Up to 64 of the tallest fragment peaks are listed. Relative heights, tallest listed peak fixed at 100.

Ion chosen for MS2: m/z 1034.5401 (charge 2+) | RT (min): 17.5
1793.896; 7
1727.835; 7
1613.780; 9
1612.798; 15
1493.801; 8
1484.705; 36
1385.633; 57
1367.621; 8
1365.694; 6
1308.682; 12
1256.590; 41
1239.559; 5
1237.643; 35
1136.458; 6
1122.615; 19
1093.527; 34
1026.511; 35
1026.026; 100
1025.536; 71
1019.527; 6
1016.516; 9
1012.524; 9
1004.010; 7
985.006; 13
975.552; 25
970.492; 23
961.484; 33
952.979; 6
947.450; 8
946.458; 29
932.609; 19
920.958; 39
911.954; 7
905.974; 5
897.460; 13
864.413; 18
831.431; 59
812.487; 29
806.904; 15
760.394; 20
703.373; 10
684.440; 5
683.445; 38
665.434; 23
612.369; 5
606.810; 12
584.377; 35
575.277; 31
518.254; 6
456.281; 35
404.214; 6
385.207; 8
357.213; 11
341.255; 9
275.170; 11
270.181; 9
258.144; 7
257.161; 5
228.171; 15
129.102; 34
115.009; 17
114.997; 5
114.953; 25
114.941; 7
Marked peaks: y2 +QK (275.170); y3 +E (404.214); y4 +N (518.254); y5 +G (575.277); y6 +K (703.373); y7 +G (760.394); y8 +A (831.431); y9 +D (946.458); y10 +F (1093.527); y11 +Y (1256.590); y12 +E (1385.633); y13 +V (1484.705); y14 +K (1612.798); y14++ (806.904); y15 +D (1727.835); y15++ (864.413); y16++ +L (920.958); y17++ +K (985.006); b2 +VK (228.171); b3 +L (341.255); b4 +D (456.281); b5 +K (584.377); b6 +V (683.445); b7 +E (812.487); b8 +Y (975.552); b9 +F (1122.615); b10 +D (1237.643); b11 +A (1308.682); b12 +G (1365.694); b13 +K (1493.801); b16 +GNE (1793.896); b16++ (897.460); b17++ +Q (961.484); y1-H2O (129.102); y2-H2O (257.161); y2-NH3 (258.144); y11-NH3 (1239.559); y12-H2O (1367.621); y16-H2O++ (911.954); b6-H2O (665.434); b17-NH3++ (952.979); precursor-H2O++ (1025.536); precursor-NH3++ (1026.026); internal KLD (357.213)
Sequences that fit:
  VKLDKVEYFDAGKGNEQK | 99%
Chemical formula: C92H146N24O30
Calculated mass: 2067.0637 Da
Error: +1.0 ppm
Explained intensity: 82%
Backbone bonds with an ion: 17 of 17
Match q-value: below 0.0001
Source protein: Outer membrane protein assembly factor BamA (Amuc_1053, B2UQZ4)
Residues: 281-298
Species: Akkermansia muciniphila
Neutral mass: 2067.066 Da
Order not fixed by the main ion series: none

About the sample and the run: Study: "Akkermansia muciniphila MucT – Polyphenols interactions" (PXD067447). Sample from Akkermansia muciniphila ATCC BAA-835. The sample: strain: MucT (ATCC BAA-835); material: cells; medium: basal medium; treatment: vehicle control; time: 21 h. Protease: trypsin. Instrument: Orbitrap Exploris 480, HCD.